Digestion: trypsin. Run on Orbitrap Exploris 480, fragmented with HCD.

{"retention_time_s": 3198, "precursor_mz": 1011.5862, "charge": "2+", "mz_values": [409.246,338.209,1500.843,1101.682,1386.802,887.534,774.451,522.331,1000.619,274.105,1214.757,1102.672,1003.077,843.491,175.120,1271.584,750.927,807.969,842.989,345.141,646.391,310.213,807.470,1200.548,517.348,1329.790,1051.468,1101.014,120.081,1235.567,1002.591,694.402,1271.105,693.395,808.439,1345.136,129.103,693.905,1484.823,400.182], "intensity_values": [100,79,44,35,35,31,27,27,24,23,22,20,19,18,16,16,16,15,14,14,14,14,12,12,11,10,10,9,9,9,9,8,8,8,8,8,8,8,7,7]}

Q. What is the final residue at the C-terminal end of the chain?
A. Arginine, symbol R.

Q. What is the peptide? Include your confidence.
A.
* (pyro)-QLIALNGDLTLLQETLKR: 99%

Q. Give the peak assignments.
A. 409.246 [b4]; 338.209 [b3]; 1500.843 [y13]; 1386.802 [y12]; 887.534 [y7]; 774.451 [y6]; 522.331 [b5]; 1000.619 [y8]; 1214.757 [y10]; 1003.077 [precursor-NH3++]; 843.491 [y15++ M+1]; 175.120 [y1]; 750.927 [y13++]; 807.969 [y14++ M+1]; 842.989 [y15++]; 646.391 [y5]; 310.213 [a3]; 807.470 [y14++]; 517.348 [y4]; 1329.790 [y11]; 1002.591 [precursor-H2O++]; 694.402 [y12++ M+1]; 693.395 [b7]; 693.905 [y12++]; 400.182 [LNGD internal]

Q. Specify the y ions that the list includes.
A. y1, y4, y5, y6, y7, y8, y10, y11, y12, y13, y14 and y15.

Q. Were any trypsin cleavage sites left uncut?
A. Yes, 1: after K17.